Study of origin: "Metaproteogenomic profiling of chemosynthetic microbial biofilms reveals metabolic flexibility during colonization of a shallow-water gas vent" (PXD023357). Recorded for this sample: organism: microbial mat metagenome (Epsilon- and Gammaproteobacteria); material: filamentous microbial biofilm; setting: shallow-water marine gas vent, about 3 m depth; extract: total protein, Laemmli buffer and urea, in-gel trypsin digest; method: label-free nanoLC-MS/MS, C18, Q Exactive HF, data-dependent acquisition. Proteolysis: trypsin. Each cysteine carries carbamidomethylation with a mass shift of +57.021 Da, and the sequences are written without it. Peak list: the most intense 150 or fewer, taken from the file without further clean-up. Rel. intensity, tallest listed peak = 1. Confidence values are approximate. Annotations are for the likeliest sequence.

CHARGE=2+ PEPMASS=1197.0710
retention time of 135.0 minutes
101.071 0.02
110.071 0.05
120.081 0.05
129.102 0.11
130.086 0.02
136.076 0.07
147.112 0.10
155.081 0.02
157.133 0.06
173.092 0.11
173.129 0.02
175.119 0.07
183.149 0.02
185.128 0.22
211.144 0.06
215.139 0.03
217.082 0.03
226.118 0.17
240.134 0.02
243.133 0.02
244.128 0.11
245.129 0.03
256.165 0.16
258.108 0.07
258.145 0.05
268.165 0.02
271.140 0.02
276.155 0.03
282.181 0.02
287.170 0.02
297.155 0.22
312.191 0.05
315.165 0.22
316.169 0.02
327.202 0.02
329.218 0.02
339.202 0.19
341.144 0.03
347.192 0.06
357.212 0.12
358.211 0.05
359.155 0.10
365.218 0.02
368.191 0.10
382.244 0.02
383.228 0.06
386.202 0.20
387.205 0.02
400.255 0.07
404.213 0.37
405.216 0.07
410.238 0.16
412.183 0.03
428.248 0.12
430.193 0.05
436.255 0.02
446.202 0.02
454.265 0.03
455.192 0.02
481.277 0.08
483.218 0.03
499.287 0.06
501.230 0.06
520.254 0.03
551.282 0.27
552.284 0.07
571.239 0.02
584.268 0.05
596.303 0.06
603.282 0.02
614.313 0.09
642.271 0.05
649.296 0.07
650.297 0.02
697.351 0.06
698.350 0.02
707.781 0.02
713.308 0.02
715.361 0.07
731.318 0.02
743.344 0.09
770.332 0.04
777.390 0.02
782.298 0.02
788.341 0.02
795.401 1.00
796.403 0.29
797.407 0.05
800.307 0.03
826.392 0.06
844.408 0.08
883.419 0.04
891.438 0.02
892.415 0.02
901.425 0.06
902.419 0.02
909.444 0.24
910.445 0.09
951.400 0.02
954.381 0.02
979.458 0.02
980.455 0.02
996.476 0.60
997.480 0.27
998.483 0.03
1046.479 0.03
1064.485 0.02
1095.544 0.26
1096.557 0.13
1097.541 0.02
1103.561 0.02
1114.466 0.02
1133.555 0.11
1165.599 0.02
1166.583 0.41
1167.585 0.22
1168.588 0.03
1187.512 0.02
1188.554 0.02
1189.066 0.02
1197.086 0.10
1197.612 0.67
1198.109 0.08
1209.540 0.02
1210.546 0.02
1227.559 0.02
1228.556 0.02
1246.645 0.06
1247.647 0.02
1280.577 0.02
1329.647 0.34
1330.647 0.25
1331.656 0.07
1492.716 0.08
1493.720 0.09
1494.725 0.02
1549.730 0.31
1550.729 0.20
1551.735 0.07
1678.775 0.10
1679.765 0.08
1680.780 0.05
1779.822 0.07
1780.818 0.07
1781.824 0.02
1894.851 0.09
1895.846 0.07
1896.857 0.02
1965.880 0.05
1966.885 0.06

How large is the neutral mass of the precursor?
2392.127 Da. Working: subtract the proton mass 1.00728 from the m/z, then multiply by 2.

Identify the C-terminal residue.
The residue is lysine (K).

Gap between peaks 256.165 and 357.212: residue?
The peaks are 101.047 apart, matching threonine (T) with residue mass 101.048.

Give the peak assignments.
120.081: F immonium, 129.102: y1-H2O, 130.086: y1-NH3, 136.076: Y immonium, 147.112: y1, 155.081: internal AT-H2O, 157.133: a2, 173.092: internal AT, 185.128: b2, 217.082: internal DT, 226.118: internal AAT-H2O, 244.128: internal AAT, 245.129: internal PF, 256.165: b3, 258.108: internal AAD, 258.145: y2-H2O, 276.155: y2, 315.165: internal AATA, 316.169: internal AATA+i, 329.218: a4, 339.202: b4-H2O, 347.192: y3, 357.212: b4, 359.155: internal TAAD, 386.202: y4-H2O, 387.205: y4-H2O+i, 400.255: a5, 404.213: y4, 405.216: y4+i, 410.238: b5-H2O, 428.248: b5, 446.202: internal SNPF, 455.192: internal GYYA, 481.277: b6-H2O, 499.287: b6, 520.254: internal PFFGA, 551.282: y5, 552.284: y5+i, 596.303: b7-H2O, 614.313: b7, 649.296: internal PFFGAE, 650.297: internal PFFGAE+i, 697.351: b8-H2O, 698.350: b8-H2O+i, 715.361: b8, 777.390: y7-H2O, 795.401: y7, 796.403: y7+i, 797.407: y7+2i, 826.392: b9-H2O, 844.408: b9, 883.419: b10-H2O, 891.438: y8-H2O, 892.415: y8-NH3, 901.425: b10, 909.444: y8, 910.445: y8+i, 979.458: y9-NH3, 980.455: y9-NH3+i, 996.476: y9, 997.480: y9+i, 998.483: y9+2i, 1046.479: b11-H2O, 1064.485: b11, 1095.544: y10, 1166.583: y11, 1167.585: y11+i, 1168.588: y11+2i, 1188.554: precursor-NH3²⁺, 1189.066: precursor-NH3²⁺+i, 1209.540: b12-H2O, 1210.546: b12-H2O+i, 1227.559: b12, 1228.556: b12+i, 1280.577: b13-H2O, 1329.647: y12, 1330.647: y12+i, 1331.656: y12+2i, 1492.716: y13, 1493.720: y13+i, 1494.725: y13+2i, 1549.730: y14, 1550.729: y14+i, 1551.735: y14+2i, 1678.775: y15, 1679.765: y15+i, 1680.780: y15+2i, 1779.822: y16, 1780.818: y16+i, 1781.824: y16+2i, 1894.851: y17, 1895.846: y17+i, 1896.857: y17+2i, 1965.880: y18, 1966.885: y18+i

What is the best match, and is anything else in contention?
  IAATAADTEGYYAVSNPFFGAEK [secure]